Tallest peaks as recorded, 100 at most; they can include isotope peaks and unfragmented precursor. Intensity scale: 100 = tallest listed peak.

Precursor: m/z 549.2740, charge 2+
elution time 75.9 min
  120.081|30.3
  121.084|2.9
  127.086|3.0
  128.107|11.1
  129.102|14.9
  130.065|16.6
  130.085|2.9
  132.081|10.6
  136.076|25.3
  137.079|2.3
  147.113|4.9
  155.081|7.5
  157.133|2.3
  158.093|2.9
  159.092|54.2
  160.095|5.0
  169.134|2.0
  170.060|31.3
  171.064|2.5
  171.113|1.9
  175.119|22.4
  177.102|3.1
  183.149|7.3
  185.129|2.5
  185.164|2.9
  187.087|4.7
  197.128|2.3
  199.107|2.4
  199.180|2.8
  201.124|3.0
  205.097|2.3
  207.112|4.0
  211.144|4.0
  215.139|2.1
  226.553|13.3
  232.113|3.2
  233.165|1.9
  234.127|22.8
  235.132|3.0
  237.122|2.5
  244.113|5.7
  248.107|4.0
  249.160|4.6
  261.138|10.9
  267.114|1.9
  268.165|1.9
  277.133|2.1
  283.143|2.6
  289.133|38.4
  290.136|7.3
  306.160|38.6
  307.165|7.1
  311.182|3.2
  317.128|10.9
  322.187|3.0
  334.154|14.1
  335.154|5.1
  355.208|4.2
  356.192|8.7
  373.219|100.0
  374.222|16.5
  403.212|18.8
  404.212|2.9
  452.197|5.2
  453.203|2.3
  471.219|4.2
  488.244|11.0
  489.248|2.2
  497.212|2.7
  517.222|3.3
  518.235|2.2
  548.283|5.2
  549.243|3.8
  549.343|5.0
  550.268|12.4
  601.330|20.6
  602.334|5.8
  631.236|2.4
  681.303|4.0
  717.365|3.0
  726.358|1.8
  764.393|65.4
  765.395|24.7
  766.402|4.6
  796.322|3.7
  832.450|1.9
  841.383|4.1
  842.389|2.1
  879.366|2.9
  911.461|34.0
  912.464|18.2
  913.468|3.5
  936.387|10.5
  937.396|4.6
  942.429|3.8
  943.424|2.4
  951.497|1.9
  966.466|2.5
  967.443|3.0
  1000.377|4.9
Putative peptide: WFYIDPTR
Confidence in the match: very strong
Alternatives: none
Modified residues: none; Elemental formula: C54H72N12O13; Theoretical neutral mass: 1096.5342 Da; Share of listed intensity explained: 56%; Cleavages seen: 6 of 7; Protein match: Polyribonucleotide nucleotidyltransferase (pnp, H9U9Z9); Position in protein: 562-569; Observed mass: 1096.533 Da; Order not shown by the fragments: P6-T7
Fragment ions:
175.119 y1
373.219 y3
488.244 y4
601.330 y5
764.393 y6
911.461 y7
334.154 b2
497.212 b3
158.093 y1-NH3
355.208 y3-H2O
356.192 y3-NH3
471.219 y4-NH3
306.160 a2
171.113 int PT-CO
199.107 int PT
120.081 imm. F
136.076 imm. Y
159.092 imm. W
121.084 imm. F 13C
137.079 imm. Y 13C
160.095 imm. W 13C
307.165 a2 13C
374.222 y3 13C
489.248 y4 13C
602.334 y5 13C
765.395 y6 13C
766.402 y6 13C2
912.464 y7 13C
913.468 y7 13C2

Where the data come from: The analysed material came from Fervidobacterium pennivorans DSM 9078. The study asks which enzymes the thermophilic anaerobe Fervidobacterium pennivorans DSM 9078 uses to degrade chicken feather keratin. Cells were grown with feather or glucose as the sole carbon source, and both the cellular proteome and the exoproteome were analysed by label-free shotgun proteomics. Recorded for this sample: strain: DSM 9078; genome: CP003260. Enzyme used for proteolysis: trypsin. The mass spectrometer was Orbitrap Exploris 480.